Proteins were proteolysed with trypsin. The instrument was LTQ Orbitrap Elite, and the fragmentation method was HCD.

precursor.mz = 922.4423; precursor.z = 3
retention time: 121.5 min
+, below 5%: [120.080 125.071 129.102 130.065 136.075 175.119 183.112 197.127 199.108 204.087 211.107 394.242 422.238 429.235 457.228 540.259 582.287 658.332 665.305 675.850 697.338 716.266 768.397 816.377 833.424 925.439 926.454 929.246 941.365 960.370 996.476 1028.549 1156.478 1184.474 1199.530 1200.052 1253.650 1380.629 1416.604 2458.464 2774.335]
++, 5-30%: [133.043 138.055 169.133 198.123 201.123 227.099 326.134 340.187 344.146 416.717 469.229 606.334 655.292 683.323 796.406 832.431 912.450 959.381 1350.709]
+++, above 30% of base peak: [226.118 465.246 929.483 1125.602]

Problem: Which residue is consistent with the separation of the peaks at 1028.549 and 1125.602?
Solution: The gap equals 97.053 and corresponds to proline (P), which has a residue mass of 97.053.

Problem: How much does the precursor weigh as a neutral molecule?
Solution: Result 2764.305 Da; calc: (m/z − 1.00728) × 3.

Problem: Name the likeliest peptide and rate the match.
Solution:
1) EVDLPEIEADSGC[Carbamidomethyl]PQPVPPENGFIR (99%)

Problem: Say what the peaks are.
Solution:
m/z 120.080: imm F
m/z 133.043: imm C(cam)
m/z 169.133: internal PV-CO
m/z 175.119: y1
m/z 197.127: internal PV
m/z 198.123: internal PQ-CO
m/z 201.123: a2
m/z 211.107: b2-H2O
m/z 226.118: internal PQ
m/z 326.134: b3-H2O
m/z 340.187: internal LPE
m/z 344.146: b3
m/z 416.717: y7 2+
m/z 422.238: internal PQPV
m/z 429.235: a4
m/z 457.228: b4
m/z 465.246: y8 2+
m/z 469.229: internal PEIE
m/z 606.334: y5
m/z 655.292: internal PEIEAD
m/z 665.305: b6-H2O
m/z 675.850: y12 2+
m/z 683.323: b6
m/z 796.406: b7
m/z 832.431: y7
m/z 912.450: y8-NH3
m/z 925.439: b8
m/z 929.483: y8
m/z 996.476: b9
m/z 1028.549: y9
m/z 1125.602: y10
m/z 1253.650: y11
m/z 1350.709: y12

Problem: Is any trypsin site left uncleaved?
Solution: None were missed.

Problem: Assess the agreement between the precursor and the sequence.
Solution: Theoretical m/z = 922.4411, thus error = +1.3 ppm.